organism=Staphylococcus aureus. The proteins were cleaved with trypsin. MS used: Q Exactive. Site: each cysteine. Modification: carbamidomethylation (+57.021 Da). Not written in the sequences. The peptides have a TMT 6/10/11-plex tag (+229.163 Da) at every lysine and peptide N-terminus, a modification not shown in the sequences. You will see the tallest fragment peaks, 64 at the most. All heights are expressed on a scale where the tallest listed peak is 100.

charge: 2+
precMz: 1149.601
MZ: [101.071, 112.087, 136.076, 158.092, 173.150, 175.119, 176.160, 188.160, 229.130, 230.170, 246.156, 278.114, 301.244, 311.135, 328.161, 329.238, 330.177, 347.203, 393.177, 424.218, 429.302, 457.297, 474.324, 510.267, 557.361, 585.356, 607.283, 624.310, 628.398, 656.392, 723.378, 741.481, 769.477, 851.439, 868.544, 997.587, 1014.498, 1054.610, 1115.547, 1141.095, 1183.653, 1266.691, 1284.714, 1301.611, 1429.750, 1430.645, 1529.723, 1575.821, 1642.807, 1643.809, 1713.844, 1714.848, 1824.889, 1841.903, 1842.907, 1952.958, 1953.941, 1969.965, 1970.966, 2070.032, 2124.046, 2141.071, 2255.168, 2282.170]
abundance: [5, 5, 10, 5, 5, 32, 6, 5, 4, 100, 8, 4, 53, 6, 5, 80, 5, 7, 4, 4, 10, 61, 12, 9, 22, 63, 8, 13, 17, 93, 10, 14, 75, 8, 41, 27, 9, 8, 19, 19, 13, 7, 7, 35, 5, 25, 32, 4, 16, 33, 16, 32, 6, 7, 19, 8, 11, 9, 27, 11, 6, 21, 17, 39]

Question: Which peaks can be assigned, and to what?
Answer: y1 175.12, y2 246.16, y3 347.20, y4 510.27, y5 624.31, y6 723.38, y7 851.44, y8 1014.50, y9 1115.55, y11 1301.61, y12 1430.65, y13 1529.72, y14 1642.81, y15 1713.84, y16 1841.90, y17 1969.97, b1 329.24, b2 457.30, b3 585.36, b4 656.39, b5 769.48, b6 868.54, b7 997.59, b8 1054.61, b9 1183.65, b12 1575.82, y1-NH3 158.09, y2-NH3 229.13, y3-NH3 330.18, y5-NH3 607.28, y16-NH3 1824.89, b10-H2O 1266.69, b11-H2O 1429.75, a1 301.24, a2 429.30, a3 557.36, a4 628.40, a5 741.48, parent-NH3++ 1141.10, internal-NY 278.11, internal-QQA 328.16, internal-TYQ 393.18, imm(Q) 101.07, imm(R-NH3) 112.09, imm(Y) 136.08, intact tag 230.17

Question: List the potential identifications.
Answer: VQQAIVEGETYQVNYTAR - near certain, 99%